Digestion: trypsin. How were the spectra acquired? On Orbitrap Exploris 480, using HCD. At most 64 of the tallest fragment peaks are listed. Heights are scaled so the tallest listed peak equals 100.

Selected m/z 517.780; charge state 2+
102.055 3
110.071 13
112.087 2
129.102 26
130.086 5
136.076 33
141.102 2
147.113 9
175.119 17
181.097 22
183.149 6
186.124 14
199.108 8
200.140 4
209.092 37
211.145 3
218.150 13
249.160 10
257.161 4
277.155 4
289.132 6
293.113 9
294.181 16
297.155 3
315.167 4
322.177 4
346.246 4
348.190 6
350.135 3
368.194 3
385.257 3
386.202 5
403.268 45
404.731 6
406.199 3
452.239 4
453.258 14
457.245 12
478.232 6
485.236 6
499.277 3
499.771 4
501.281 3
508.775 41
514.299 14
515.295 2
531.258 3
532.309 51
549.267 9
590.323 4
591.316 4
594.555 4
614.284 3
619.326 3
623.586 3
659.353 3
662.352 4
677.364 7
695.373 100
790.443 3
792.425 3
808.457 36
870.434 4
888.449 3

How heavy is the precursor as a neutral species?
The expression (m/z − 1.00728) × 2 evaluates to 1033.545 Da.

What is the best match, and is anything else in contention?
EPIYEGKAK [almost certain]

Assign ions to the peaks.
102.055 is a1 | 129.102 is y1-H2O | 130.086 is y1-NH3 | 136.076 is immonium Y | 147.113 is y1 | 183.149 is int(PI-CO) | 186.124 is int(GK) | 199.108 is a2 | 200.140 is y2-H2O | 209.092 is b2-H2O | 211.145 is int(PI) | 218.150 is y2 | 249.160 is int(IY-CO) | 257.161 is int(GKA) | 277.155 is int(IY) | 293.113 is int(YE) | 297.155 is int(EGK-H2O) | 315.167 is int(EGK) | 322.177 is b3-H2O | 346.246 is y3 | 348.190 is y6^2 | 350.135 is int(YEG) | 385.257 is y4-H2O | 386.202 is int(EGKA) | 403.268 is y4 | 404.731 is y7^2 | 406.199 is int(IYE) | 453.258 is y8^2 | 478.232 is int(YEGK) | 485.236 is b4-H2O | 508.775 is precursor-H2O^2 | 514.299 is y5-H2O | 532.309 is y5 | 614.284 is b5-H2O | 677.364 is y6-H2O | 695.373 is y6 | 790.443 is y7-H2O | 808.457 is y7 | 870.434 is b8-H2O | 888.449 is b8

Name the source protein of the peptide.
Phosphoribosylaminoimidazole-succinocarboxamide synthase (purC, B2UP00), residues 2 to 10.